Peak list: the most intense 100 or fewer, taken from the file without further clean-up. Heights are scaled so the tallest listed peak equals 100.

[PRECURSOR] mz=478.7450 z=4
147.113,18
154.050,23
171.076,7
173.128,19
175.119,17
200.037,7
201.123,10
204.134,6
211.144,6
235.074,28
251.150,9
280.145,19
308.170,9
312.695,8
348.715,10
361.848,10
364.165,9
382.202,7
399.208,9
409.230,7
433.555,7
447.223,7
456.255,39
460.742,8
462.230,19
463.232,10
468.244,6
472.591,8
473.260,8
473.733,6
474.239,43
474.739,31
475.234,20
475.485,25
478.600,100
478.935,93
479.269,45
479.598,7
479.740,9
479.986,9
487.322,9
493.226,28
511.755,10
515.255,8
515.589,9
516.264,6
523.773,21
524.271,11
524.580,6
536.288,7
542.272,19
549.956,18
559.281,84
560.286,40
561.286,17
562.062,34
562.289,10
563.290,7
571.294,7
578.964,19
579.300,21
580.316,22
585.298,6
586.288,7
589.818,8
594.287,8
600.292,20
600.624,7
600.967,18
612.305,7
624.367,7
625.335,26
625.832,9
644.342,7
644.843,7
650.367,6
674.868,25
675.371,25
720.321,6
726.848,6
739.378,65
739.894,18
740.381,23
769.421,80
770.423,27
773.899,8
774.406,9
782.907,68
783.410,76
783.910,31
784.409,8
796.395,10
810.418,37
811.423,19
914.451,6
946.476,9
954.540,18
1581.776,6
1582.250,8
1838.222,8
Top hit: ISM[Oxidation]SEVASHGKPLPSAER [0.99]
PTMs: oxidation on M3
Elemental formula: C80H134N24O28S
Monoisotopic mass: 1910.9520 Da
Bonds covered: 11 of 17
Organism: Homo sapiens
Precursor neutral mass: 1910.951 Da
Order not fixed by the main ion series: S4-E5, S8-H9, G10-K11, P12-L13, S15-E17
Assignments: y1+ at 175.119, y4+ at 462.230, y5+ at 559.281, y5++ at 280.145, y7+ at 769.421, y9+ at 954.540, y11++ at 589.818, y12++ at 625.335, y13++ at 674.868, y15++ at 782.907, y17+++ at 600.292, b2+ at 201.123, y15-H2O++ at 773.899, b16-NH3++ at 796.395, a2+ at 173.128, prec-H2O++++ at 474.239, y4+ isotope at 463.232, y5+ isotope at 560.286, y5+ 2nd isotope at 561.286, y5+ 3rd isotope at 562.289, y17+++ isotope at 600.624, y12++ isotope at 625.832, y13++ isotope at 675.371, y7+ isotope at 770.423, y15-H2O++ isotope at 774.406, y15++ isotope at 783.410, y15++ 2nd isotope at 783.910, y15++ 3rd isotope at 784.409

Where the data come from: The sample was sourced from Homo sapiens. Conditions of this sample: strain: NB4; material: cells; medium: RPMI-1640; method: label-free nanoLC-MS/MS, Q Exactive, Top10 HCD. Enzyme: trypsin. Precursor fragmentation: HCD.